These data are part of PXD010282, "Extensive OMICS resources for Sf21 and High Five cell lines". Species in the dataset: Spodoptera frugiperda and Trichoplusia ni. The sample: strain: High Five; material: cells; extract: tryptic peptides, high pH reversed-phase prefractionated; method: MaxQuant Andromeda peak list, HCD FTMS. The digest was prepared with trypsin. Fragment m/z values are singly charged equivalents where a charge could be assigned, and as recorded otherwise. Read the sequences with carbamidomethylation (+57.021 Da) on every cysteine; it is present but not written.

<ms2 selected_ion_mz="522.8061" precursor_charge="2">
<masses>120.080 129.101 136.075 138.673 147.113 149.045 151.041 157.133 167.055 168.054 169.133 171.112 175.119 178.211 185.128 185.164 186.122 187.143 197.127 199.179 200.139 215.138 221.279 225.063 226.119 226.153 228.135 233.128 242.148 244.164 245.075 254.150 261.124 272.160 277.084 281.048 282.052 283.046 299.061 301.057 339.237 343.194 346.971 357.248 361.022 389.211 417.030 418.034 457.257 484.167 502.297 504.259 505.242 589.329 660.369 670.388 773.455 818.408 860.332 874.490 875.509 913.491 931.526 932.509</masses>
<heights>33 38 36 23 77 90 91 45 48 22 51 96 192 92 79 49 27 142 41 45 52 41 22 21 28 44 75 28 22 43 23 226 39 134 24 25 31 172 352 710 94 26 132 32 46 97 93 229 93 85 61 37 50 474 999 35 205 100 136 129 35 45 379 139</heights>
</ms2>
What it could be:
1. IGTIASIVDR | confident, 99%
Modified residues: none
Elemental formula: C45H81N13O15
Mass error: +0.1 ppm
Matched intensity: 49%
Backbone bonds with an ion: 8 of 9
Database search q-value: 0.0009
Protein match: H/ACA ribonucleoprotein complex non-core subunit NAF1 (LOC113492252, A0A7E5VB31)
Position in protein: 174-183
Observed mass: 1043.598 Da
Residues whose order the peaks leave open: V8-D9
Ion assignments:
ion	m/z
y1	175.119
y3	389.211
y4	502.297
y5	589.329
y6	660.369
y7	773.455
y8	874.490
y9	931.526
b2	171.112
b3	272.160
y9-H2O^2	457.257
b3-H2O	254.150
a3	244.164
IA-CO internal	157.133
IA internal	185.128
TI-CO internal	187.143
TI-H2O internal	197.127
TI internal	215.138
GTIA internal	343.194